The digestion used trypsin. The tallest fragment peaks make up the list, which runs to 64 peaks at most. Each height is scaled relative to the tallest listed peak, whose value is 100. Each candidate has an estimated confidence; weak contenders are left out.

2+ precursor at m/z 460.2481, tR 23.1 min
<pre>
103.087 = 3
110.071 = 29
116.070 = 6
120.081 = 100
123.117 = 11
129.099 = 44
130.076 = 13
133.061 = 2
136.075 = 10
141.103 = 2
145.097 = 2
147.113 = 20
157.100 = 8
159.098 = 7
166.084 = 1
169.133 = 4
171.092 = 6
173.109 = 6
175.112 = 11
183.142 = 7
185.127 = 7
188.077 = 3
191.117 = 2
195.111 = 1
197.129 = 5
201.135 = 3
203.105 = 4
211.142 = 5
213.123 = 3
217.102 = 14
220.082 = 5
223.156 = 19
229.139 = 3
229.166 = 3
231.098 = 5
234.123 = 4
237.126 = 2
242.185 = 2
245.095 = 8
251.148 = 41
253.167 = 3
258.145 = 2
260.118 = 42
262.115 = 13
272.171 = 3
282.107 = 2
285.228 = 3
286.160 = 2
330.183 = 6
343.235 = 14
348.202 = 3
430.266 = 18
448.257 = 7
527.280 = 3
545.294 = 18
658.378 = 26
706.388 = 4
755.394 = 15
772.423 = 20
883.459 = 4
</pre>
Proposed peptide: FNIDSPVK 0.99
Modified residues: none; Calculated mass: 918.4811 Da; Precursor error: +0.6 ppm; Explained intensity: 40%; Bond coverage: 6 of 7; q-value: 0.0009; Precursor neutral mass: 918.482 Da; Order not fixed by the main ion series: P6-V7
Marked peaks:
* 120.081 = imm. F
* 147.113 = y1+
* 169.133 = internal PV-CO
* 197.129 = internal PV
* 234.123 = a2+
* 245.095 = b2-NH3+
* 343.235 = y3+
* 430.266 = y4+
* 527.280 = y5-H2O+
* 545.294 = y5+
* 658.378 = y6+
* 755.394 = y7-NH3+
* 772.423 = y7+